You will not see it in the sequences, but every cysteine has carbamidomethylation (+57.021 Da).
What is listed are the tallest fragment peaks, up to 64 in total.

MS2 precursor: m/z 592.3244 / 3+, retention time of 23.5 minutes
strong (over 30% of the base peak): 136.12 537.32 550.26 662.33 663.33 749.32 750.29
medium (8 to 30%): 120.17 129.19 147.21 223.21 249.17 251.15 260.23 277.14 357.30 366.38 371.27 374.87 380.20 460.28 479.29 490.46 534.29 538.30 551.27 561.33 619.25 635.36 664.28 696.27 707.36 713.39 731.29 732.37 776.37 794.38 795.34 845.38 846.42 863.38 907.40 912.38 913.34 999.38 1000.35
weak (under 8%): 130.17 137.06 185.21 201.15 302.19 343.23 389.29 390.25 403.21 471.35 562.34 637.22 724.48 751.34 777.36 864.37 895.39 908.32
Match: LEHVALLSYSTTAELK
Certainty: 99%
Modifications: none
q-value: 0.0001
Taxon: Drosophila melanogaster
Measured neutral mass: 1773.951 Da
Order not fixed by the main ion series: L1-H3
Identified fragments: 147.21 = y1; 260.23 = y2; 389.29 = y3; 460.28 = y4; 561.33 = y5; 662.33 = y6; 749.32 = y7; 912.38 = y8; 999.38 = y9; 380.20 = b3; 479.29 = b4; 550.26 = b5; 663.33 = b6; 776.37 = b7; 863.38 = b8; 732.37 = y7-NH3; 895.39 = y8-NH3; 635.36 = a6; 136.12 = immonium Y; 551.27 = b5 M+1; 562.34 = y5 M+1; 664.28 = b6 M+1; 750.29 = y7 M+1; 777.36 = b7 M+1; 864.37 = b8 M+1; 913.34 = y8 M+1; 1000.35 = y9 M+1

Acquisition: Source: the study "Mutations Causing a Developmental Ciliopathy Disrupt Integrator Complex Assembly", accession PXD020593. The study covers Drosophila melanogaster and Homo sapiens. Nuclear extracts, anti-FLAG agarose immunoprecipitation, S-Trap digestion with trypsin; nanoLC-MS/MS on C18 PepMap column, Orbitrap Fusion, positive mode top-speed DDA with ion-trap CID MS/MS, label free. Sample conditions: strain: S2. Cleaved with trypsin. These spectra were measured on Orbitrap Fusion. Fragment tolerance: 0.5 m/z.